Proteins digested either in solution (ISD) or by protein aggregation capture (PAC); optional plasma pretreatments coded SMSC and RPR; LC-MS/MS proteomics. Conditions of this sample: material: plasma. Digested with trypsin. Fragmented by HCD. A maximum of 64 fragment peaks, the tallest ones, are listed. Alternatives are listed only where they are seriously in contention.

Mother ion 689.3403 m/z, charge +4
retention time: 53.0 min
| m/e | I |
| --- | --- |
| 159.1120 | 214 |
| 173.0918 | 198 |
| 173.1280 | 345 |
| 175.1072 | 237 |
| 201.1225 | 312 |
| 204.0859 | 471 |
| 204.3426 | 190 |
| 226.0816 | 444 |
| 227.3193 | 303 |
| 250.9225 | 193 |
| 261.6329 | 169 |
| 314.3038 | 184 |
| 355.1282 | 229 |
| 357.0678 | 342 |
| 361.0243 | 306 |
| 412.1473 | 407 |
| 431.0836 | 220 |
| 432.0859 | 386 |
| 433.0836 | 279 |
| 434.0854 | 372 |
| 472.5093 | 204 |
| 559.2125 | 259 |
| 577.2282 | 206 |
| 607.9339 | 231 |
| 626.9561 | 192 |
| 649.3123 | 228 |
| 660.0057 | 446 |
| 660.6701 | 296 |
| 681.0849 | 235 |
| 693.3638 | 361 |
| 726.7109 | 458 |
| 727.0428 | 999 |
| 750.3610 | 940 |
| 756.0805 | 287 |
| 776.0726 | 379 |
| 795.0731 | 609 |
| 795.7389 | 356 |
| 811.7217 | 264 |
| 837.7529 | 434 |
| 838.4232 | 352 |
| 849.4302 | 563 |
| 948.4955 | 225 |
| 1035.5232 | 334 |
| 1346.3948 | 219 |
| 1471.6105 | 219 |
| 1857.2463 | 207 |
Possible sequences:
1. ENEGFTVTAEGKGQGTLSVVTMYHAK (prob. 0.90)
Formula: C119H188N32O41S; Monoisotopic mass: 2753.3330 Da; Intensity explained: 42%; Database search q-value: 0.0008; Observed mass: 2753.332 Da
Fragment matches: 201.1225: y2-NH3+ | 226.0816: b2-H2O+ | 355.1282: b3-H2O+ | 412.1473: b4-H2O+ | 559.2125: b5-H2O+ | 577.2282: b5+ | 649.3123: y5+ | 660.0057: y19+++ | 726.7109: y21+++ | 727.0428: y21+++ isotope | 750.3610: y6+ | 837.7529: y24+++ | 849.4302: y7+ | 948.4955: y8+ | 1035.5232: y9+